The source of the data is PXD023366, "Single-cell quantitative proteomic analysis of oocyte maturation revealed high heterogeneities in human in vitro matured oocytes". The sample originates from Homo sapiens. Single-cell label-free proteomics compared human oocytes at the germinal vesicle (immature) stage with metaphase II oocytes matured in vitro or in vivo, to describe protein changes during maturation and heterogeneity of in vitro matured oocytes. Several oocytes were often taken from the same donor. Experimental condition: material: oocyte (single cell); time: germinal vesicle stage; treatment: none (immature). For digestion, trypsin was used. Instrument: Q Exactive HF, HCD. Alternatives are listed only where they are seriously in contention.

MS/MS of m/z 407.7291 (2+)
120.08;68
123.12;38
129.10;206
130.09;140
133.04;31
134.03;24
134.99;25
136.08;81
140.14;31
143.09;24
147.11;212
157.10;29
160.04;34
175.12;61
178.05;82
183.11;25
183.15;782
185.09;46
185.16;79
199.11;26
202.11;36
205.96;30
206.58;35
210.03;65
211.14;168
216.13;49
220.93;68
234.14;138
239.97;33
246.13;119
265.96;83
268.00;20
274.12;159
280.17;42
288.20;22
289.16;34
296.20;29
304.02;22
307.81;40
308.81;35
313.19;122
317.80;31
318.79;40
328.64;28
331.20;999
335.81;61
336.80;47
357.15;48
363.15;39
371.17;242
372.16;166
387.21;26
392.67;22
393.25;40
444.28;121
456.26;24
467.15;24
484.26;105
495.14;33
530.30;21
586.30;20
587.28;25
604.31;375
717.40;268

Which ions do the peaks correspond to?
y1 at 147.11, y2 at 234.14, y3 at 331.20, y4 at 444.28, y5 at 604.31, y6 at 717.40, b2 at 211.14, b3 at 371.17, b4 at 484.26, y1-H2O at 129.10, y1-NH3 at 130.09, y2-H2O at 216.13, y3-H2O at 313.19, y5-H2O at 586.30, y5-NH3 at 587.28, a2 at 183.15, a4 at 456.26, PS-CO internal at 157.10, PS internal at 185.09, IC[Carbamidomethyl]-CO internal at 246.13, IC[Carbamidomethyl] internal at 274.12, IC[Carbamidomethyl]L internal at 387.21, C(cam) immonium at 133.04

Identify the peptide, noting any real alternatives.
* PIC[Carbamidomethyl]LPSK (0.99)

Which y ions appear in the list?
y1, y2, y3, y4, y5 and y6.

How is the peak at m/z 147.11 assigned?
The identity of the m/z 147.11 peak is y1: the last residue (K), charge 1+.

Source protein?
Haptoglobin (HP, P00738), residues 264 to 270; number of other genes with the same peptide: 3.